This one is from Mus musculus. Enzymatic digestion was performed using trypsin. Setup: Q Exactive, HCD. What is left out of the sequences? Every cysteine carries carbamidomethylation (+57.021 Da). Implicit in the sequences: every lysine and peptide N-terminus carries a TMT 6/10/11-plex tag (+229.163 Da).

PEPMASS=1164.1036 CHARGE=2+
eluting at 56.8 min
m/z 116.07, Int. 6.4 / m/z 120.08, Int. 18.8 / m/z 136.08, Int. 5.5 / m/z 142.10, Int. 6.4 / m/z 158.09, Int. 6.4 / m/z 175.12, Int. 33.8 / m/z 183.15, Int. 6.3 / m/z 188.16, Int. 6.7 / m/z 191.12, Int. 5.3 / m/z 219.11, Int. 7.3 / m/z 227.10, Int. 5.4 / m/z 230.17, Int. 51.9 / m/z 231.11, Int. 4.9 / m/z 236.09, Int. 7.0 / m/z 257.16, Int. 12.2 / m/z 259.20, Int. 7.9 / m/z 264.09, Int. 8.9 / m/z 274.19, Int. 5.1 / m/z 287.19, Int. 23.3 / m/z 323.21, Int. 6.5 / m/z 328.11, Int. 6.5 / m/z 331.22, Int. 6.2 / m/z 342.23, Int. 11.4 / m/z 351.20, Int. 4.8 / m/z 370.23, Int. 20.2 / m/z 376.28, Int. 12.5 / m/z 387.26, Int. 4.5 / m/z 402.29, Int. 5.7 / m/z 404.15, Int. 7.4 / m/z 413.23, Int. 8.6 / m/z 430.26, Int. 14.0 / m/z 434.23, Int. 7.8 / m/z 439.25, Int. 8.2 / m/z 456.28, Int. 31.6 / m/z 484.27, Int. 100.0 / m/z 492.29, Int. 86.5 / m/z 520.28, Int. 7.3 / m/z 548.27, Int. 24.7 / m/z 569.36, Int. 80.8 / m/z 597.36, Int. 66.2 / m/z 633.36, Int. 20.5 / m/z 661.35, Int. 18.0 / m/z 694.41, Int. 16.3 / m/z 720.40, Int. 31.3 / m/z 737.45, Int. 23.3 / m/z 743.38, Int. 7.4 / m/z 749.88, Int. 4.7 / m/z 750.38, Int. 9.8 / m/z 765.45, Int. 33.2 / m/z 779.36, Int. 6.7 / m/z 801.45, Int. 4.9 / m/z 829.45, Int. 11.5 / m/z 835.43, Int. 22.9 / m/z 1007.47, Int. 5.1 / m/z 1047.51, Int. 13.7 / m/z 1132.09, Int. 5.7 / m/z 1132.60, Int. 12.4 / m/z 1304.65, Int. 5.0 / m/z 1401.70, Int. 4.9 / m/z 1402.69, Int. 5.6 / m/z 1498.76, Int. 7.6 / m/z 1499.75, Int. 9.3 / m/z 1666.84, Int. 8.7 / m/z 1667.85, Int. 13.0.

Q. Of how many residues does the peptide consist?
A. It contains 20 residues.

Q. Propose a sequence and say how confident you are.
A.
- GM(+15.99)NLPAPPGVTPDDLDAFVR, 99%

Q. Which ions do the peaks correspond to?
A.
m/z 120.08: immonium F
m/z 158.09: y1-NH3
m/z 175.12: y1
m/z 230.17: cleaved tag
m/z 257.16: y2-NH3
m/z 259.20: a1
m/z 274.19: y2
m/z 287.19: b1
m/z 328.11: internal-PDD
m/z 351.20: internal-PPGV
m/z 370.23: b2-CH4SO
m/z 434.23: b2
m/z 484.27: b3-CH4SO
m/z 492.29: y4
m/z 520.28: a3
m/z 548.27: b3
m/z 597.36: b4-CH4SO
m/z 633.36: a4
m/z 661.35: b4
m/z 694.41: b5-CH4SO
m/z 720.40: y6
m/z 749.88: y14++
m/z 765.45: b6-CH4SO
m/z 801.45: a6
m/z 829.45: b6
m/z 835.43: y7
m/z 1047.51: y9
m/z 1304.65: y12
m/z 1401.70: y13
m/z 1402.69: y13 isotope
m/z 1498.76: y14
m/z 1499.75: y14 isotope
m/z 1666.84: y16
m/z 1667.85: y16 isotope